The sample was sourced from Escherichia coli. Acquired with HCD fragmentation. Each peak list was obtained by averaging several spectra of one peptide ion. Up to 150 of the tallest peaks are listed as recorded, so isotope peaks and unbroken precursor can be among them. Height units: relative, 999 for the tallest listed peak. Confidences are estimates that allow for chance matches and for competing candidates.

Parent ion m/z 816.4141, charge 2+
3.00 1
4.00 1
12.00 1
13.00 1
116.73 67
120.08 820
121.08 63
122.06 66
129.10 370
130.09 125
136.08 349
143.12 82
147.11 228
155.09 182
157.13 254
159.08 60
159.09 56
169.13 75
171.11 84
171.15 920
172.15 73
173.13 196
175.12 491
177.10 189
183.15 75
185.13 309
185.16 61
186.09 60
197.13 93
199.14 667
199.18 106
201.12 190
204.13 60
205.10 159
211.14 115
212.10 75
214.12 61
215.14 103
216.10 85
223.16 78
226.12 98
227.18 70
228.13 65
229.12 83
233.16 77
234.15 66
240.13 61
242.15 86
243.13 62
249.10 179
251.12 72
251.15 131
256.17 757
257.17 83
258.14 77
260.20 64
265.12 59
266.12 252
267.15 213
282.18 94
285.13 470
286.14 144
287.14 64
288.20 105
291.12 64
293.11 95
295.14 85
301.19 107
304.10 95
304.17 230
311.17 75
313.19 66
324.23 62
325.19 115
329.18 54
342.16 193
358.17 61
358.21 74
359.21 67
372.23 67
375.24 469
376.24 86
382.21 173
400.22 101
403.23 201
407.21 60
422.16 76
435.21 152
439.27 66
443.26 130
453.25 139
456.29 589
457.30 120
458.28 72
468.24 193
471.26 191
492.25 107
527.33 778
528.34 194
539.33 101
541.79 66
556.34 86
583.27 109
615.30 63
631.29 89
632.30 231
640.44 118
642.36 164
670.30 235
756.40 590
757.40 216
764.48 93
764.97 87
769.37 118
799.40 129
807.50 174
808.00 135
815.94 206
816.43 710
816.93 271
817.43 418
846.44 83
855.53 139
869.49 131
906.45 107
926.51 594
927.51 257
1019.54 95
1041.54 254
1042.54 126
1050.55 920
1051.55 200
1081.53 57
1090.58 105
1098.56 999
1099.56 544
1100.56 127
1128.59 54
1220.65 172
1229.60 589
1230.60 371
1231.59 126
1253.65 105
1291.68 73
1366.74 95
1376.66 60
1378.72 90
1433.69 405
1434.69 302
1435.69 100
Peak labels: 175.12 is y1, 288.20 is y2, 456.29 is y4, 527.33 is y5, 642.36 is y6, 756.40 is y7, 869.49 is y8, 926.51 is y9, 1041.54 is y10, 1098.56 is y11, 1229.60 is y12, 615.30 is y12(2+), 1376.66 is y13, 1433.69 is y14, 199.14 is b2, 256.17 is b3, 403.23 is b4, 439.27 is y4-17, 1081.53 is y11-17, 171.15 is a2, 375.24 is a4, 816.43 is p(2+), 143.12 is internal-GI-28, 157.13 is internal-AL-28, 171.11 is internal-GI, 177.10 is internal-GF-28, 185.13 is internal-AL, 205.10 is internal-GF, 228.13 is internal-IN, 240.13 is internal-APA, 282.18 is internal-PAL, 286.14 is internal-DGI, 304.10 is internal-MGD, 304.17 is internal-VGF, 435.21 is internal-VGFM, 120.08 is immonium F, 121.08 is immonium F iso1, 172.15 is a2 iso1, 257.17 is b3 iso1, 287.14 is internal-DGI iso1, 376.24 is a4 iso1, 457.30 is y4 iso1, 528.34 is y5 iso1, 757.40 is y7 iso1, 816.93 is p(2+) iso1, 817.43 is p(2+) iso2, 927.51 is y9 iso1, 1042.54 is y10 iso1, 1099.56 is y11 iso1, 1100.56 is y11 iso2, 1230.60 is y12 iso1, 1231.59 is y12 iso2, 1434.69 is y14 iso1, 1435.69 is y14 iso2
ID: VVGFMGDGINDAPALR
Posterior probability: 0.99
Also possible: none
Modifications: none
Chemical formula: C71H114N20O22S
Bonds covered: 13 of 15
Stretches of unproven order: P13-A14